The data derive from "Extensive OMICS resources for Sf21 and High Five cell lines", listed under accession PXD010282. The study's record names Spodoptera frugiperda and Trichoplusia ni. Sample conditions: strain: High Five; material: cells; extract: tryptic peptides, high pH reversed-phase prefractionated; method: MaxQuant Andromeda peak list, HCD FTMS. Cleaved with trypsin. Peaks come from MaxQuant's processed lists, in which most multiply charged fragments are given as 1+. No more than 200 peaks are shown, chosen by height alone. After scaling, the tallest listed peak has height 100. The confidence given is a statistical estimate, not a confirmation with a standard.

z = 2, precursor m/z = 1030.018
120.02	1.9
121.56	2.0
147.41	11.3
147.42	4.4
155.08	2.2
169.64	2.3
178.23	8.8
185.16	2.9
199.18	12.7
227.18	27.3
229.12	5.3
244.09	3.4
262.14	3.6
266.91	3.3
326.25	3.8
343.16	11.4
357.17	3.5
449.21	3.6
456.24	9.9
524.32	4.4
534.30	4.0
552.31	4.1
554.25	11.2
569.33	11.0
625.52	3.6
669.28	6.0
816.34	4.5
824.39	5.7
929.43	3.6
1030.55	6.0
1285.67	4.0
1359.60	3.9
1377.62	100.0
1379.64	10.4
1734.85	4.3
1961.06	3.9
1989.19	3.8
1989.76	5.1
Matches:
- ILVENLPSTYLFDYQ(deam)DK [probable, 95%]
Modifications: deamidation on Q15; Monoisotopic mass: 2058.0197 Da; Protein: Uncharacterized protein LOC113493678 isoform X1 (LOC113493678, A0A7E5VGM4); Location: 94-110; Protein's organism: Trichoplusia ni; Measured neutral mass: 2058.021 Da; Order not shown by the fragments: E4-N5, P7-Y10, Y14-Q15, D16-K17
Peak labels:
m/z 199.18: a2
m/z 227.18: b2
m/z 229.12: internal-VE
m/z 244.09: internal-EN
m/z 262.14: y2
m/z 326.25: b3
m/z 343.16: internal-VEN
m/z 449.21: internal-PSTY
m/z 552.31: b5-NH3
m/z 554.25: y4
m/z 569.33: b5
m/z 669.28: y5
m/z 816.34: y6
m/z 929.43: y7
m/z 1359.60: y11-H2O
m/z 1377.62: y11